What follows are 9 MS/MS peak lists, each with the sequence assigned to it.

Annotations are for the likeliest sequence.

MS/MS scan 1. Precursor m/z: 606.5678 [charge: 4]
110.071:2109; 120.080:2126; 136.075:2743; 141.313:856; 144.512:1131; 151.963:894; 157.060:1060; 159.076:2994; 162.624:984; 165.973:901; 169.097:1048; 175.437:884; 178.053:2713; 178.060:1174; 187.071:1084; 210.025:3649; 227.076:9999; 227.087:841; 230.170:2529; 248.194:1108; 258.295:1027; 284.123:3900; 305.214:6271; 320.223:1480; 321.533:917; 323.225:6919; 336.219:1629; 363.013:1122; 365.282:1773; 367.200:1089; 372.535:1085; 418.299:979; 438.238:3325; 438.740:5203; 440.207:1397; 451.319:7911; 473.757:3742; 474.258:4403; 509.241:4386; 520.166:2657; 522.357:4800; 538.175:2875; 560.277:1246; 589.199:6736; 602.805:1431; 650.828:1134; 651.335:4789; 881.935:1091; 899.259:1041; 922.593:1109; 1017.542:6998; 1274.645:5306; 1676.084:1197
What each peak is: 451.319 -> y1 +K(tmtpro) | 522.357 -> y2 +A | 367.200 -> b4++ | 438.238 -> b6++ +AA | 473.757 -> b7++ +A | 1017.542 -> b8 +A | 650.828 -> b11++ +PAD | 438.740 -> y6-H2O++ | 474.258 -> y7-H2O++ | 284.123 -> int PAD | 110.071 -> immonium H | 120.080 -> immonium F | 305.214 -> whole tag
Peptide: (tmtpro)-FHGSAAAAPADASADADAAK(tmtpro)
Confidence in the match: very likely
Molecular formula: C92[13C]14H165N25[15N]4O35
Intensity explained: 37%

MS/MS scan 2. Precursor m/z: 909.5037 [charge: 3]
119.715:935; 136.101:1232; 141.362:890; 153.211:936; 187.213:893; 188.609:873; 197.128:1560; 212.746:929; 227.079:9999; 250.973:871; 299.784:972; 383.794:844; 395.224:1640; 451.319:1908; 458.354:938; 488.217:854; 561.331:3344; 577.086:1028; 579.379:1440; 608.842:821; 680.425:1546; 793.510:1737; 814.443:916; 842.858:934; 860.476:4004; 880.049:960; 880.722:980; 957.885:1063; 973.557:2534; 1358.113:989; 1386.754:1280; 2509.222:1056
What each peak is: 451.319 -> y1 +K(tmtpro) | 579.379 -> y2 +Q | 680.425 -> y3 +T | 793.510 -> y4 +L | 561.331 -> b3 +(tmtpro)-AGQ | 860.476 -> b6 +IDA | 973.557 -> b7 +L | 1386.754 -> b11
Peptide: (tmtpro)-AGQIDALANLDPVMSMLTQK(tmtpro) with an M+2 precursor
Confidence in the match: very likely
Molecular formula: C106[13C]14H204N26[15N]4O36S2
Intensity explained: 35%

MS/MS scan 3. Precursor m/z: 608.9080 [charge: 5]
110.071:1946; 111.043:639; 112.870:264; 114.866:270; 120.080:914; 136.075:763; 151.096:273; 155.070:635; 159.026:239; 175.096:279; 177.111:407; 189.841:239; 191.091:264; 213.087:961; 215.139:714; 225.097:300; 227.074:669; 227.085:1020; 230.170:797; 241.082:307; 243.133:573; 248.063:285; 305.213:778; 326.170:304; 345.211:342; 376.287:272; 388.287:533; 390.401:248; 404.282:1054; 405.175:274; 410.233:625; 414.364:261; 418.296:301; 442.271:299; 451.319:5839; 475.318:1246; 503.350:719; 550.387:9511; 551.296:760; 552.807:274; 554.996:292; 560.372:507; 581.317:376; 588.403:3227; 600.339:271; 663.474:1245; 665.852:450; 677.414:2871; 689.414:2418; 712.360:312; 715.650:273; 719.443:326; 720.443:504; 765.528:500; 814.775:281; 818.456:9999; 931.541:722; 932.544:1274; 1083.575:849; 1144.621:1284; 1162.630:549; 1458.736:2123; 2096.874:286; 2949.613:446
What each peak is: 451.319 -> y1 +K(tmtpro) | 677.414 -> y3 +PE | 551.296 -> y7++ | 1458.736 -> y10 +EEV | 404.282 -> b1 +(tmtpro)-V | 475.318 -> b2 +A | 588.403 -> b3 +L | 719.443 -> b4 +M | 1083.575 -> y7-H2O | 376.287 -> a1 | 110.071 -> immonium H | 305.213 -> whole tag
Peptide: (tmtpro)-VALMASSEGGM(ox)DIEEVAESHPEK(tmtpro)
Confidence in the match: very likely
Other candidates: (tmtpro)-VALM(ox)ASSEGGMDIEEVAESHPEK(tmtpro) (long shot)
The doubt is over which residue is modified.
Molecular formula: C116[13C]14H212N28[15N]4O46S2
Intensity explained: 31%

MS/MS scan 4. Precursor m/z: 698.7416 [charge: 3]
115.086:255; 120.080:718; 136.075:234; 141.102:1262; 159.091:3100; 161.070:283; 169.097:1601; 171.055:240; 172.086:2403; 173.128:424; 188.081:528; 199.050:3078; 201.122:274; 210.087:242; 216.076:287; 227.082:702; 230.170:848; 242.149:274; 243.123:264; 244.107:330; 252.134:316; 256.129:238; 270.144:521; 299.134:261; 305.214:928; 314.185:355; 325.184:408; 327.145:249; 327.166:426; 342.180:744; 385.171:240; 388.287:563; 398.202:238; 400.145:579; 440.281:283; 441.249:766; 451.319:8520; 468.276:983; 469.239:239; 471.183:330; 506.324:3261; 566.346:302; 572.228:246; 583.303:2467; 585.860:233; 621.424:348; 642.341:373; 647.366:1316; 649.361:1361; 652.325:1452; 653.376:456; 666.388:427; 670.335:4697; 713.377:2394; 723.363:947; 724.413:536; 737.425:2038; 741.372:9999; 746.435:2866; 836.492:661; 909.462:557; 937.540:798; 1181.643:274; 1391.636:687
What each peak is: 451.319 -> y1 +K(tmtpro) | 566.346 -> y2 +D | 653.376 -> y3 +S | 724.413 -> y4 +A | 647.366 -> b3 +(tmtpro)-VQD | 746.435 -> b4 +V | 342.180 -> int PPF | 441.249 -> int VPPF | 120.080 -> immonium F | 305.214 -> whole tag
Peptide: (tmtpro)-VQDVPPFVIAASDK(tmtpro)
Confidence in the match: very likely
Molecular formula: C84[13C]14H158N18[15N]4O27
Intensity explained: 23%

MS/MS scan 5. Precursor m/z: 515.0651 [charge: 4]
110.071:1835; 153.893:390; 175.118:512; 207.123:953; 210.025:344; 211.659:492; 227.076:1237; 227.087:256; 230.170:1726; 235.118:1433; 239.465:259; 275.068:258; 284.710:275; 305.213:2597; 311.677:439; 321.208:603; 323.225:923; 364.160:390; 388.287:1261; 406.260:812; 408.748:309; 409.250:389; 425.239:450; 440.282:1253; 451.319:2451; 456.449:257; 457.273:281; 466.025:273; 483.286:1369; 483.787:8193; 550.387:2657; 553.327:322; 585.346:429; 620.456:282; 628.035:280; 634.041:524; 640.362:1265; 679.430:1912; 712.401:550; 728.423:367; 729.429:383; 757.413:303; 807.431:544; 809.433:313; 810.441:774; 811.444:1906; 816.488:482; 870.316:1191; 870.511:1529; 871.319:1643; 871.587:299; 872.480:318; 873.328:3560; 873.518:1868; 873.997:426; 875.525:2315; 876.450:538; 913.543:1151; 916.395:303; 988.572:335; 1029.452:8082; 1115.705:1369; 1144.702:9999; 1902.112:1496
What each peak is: 451.319 -> y1 +K(tmtpro) | 550.387 -> y2 +V | 679.430 -> y3 +E | 816.488 -> y4 +H | 408.748 -> y4++ | 913.543 -> y5 +P | 457.273 -> y5++ | 406.260 -> b1 +(tmtpro)-T | 553.327 -> b2 +F | 640.362 -> b3 +S | 110.071 -> immonium H | 305.213 -> whole tag | 409.250 -> y4++ 13C
Peptide: (tmtpro)-TFSAK(tmtpro)PHEVK(tmtpro) with an M+1 precursor
Confidence in the match: near certain
Molecular formula: C76[13C]21H157N17[15N]6O24
Intensity explained: 20%

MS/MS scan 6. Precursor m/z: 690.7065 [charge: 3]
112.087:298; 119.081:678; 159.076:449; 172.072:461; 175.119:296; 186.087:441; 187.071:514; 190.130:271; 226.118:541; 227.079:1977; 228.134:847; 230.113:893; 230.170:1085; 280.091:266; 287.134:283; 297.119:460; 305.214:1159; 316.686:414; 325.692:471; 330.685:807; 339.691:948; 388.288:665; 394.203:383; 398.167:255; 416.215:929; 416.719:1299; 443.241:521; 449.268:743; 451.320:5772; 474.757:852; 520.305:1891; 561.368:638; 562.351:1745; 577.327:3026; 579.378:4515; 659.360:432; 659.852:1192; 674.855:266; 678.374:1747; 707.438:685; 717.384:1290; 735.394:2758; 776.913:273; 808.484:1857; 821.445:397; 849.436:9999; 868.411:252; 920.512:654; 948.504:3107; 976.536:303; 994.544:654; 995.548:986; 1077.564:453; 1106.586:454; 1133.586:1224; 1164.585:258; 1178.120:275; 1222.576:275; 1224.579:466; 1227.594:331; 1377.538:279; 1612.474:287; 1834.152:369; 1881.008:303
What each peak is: 451.320 -> y1 +K(tmtpro) | 579.378 -> y2 +Q | 707.438 -> y3 +Q | 808.484 -> y4 +T | 994.544 -> y6 +GE | 449.268 -> b2 +(tmtpro)-GS | 520.305 -> b3 +A | 577.327 -> b4 +G | 678.374 -> b5 +T | 735.394 -> b6 +G | 849.436 -> b7 +N | 948.504 -> b8 +V | 1133.586 -> b10 +QG | 561.368 -> y2-H2O | 562.351 -> y2-NH3 | 976.536 -> y6-H2O | 659.360 -> y9-H2O++ | 659.852 -> y9-NH3++ | 717.384 -> b6-H2O | 821.445 -> a7 | 920.512 -> a8 | 159.076 -> int SA | 172.072 -> int GN | 186.087 -> int QG | 187.071 -> int GE | 228.134 -> int VQ | 230.113 -> int TQ | 287.134 -> int AGTG | 305.214 -> whole tag
Peptide: (tmtpro)-GSAGTGNVQGETQQK(tmtpro)
Confidence in the match: near certain
Molecular formula: C73[13C]14H146N22[15N]4O31
Intensity explained: 72%

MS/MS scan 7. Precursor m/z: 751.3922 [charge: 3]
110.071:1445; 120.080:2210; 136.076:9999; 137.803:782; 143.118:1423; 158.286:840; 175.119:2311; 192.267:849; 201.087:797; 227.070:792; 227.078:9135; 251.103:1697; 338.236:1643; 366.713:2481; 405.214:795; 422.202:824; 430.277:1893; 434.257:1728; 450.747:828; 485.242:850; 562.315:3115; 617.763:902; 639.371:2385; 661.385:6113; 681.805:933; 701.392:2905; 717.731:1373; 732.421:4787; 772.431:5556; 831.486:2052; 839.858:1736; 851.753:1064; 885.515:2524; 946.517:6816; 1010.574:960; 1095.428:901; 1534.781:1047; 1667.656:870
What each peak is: 175.119 -> y1 +R | 430.277 -> y4 +LAA | 701.392 -> y7 +AEA | 772.431 -> y8 +A | 885.515 -> y9 +I | 434.257 -> b1 +(tmtpro)-E | 562.315 -> b3 +AG | 661.385 -> b4 +V | 732.421 -> b5 +A | 831.486 -> b6 +V | 946.517 -> b7 +D | 201.087 -> int AE | 136.076 -> immonium Y
Peptide: (tmtpro)-EAGVAVDYEEIAAEALAAR
Confidence in the match: near certain
Molecular formula: C92[13C]7H159N23[15N]2O34
Intensity explained: 57%

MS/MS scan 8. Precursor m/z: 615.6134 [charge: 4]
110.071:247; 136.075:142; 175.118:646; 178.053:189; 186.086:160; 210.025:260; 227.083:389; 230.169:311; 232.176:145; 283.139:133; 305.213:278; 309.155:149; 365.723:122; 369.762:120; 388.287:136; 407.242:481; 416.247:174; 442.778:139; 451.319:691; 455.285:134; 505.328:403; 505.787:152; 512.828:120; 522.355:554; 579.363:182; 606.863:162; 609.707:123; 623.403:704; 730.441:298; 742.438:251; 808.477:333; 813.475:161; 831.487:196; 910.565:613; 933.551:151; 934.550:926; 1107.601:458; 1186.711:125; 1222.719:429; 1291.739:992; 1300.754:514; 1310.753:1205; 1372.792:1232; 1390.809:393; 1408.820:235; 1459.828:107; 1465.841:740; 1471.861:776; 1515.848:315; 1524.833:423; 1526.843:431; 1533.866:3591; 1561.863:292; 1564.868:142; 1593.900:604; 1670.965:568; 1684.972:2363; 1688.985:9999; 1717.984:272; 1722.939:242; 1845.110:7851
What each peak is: 451.319 -> y1 +K(tmtpro) | 522.355 -> y2 +A | 623.403 -> y3 +T | 505.787 -> b6++ | 1222.719 -> b8 +VL | 1408.820 -> b10 +SV | 1465.841 -> b11 +G | 1593.900 -> b12 +Q | 1722.939 -> b13 +E | 505.328 -> y2-NH3 | 1291.739 -> b9-H2O | 1390.809 -> b10-H2O | 110.071 -> immonium H | 305.213 -> whole tag
Peptide: (tmtpro)-VRHPSEVLSVGQEITAK(tmtpro) with an M+1 precursor
Confidence in the match: very likely
Molecular formula: C96[13C]14H186N26[15N]4O32
Intensity explained: 15%

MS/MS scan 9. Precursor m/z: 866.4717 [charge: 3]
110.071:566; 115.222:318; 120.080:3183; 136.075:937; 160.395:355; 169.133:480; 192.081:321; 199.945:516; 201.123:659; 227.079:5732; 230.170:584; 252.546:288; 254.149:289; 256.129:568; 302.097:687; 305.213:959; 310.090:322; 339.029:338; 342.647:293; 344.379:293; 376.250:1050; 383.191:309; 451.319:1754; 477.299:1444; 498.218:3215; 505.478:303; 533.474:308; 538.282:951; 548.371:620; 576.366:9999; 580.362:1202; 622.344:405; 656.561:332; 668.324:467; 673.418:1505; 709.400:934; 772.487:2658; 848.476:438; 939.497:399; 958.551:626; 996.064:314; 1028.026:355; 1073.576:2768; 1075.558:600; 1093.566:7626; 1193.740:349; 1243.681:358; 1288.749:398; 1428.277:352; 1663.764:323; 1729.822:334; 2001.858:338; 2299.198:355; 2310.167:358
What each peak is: 451.319 -> y1 +K(tmtpro) | 580.362 -> y2 +E | 709.400 -> y3 +E | 939.497 -> y5 +TE | 1093.566 -> y7 +PG | 376.250 -> b1 +(tmtpro)-A | 477.299 -> b2 +T | 576.366 -> b3 +V | 673.418 -> b4 +P | 772.487 -> b5 +V | 958.551 -> b7 +GE | 1073.576 -> b8 +D | 1243.681 -> b10 +IG | 1075.558 -> y7-H2O | 538.282 -> y7-H2O++ | 548.371 -> a3 | 201.123 -> int TV | 254.149 -> int PVG | 256.129 -> int PGT | 302.097 -> int GED | 383.191 -> int PVGE | 498.218 -> int PVGED | 120.080 -> immonium F | 305.213 -> whole tag
Peptide: (tmtpro)-ATVPVGEDIGFLPGTEEEK(tmtpro) with an M+1 precursor
Confidence in the match: near certain
Molecular formula: C104[13C]14H188N22[15N]4O38
Intensity explained: 72%

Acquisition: Protease for the digest: trypsin. Spectrometer: Orbitrap Exploris 480. Where isotope peaks gave a fragment's charge, it was converted to its singly charged m/z.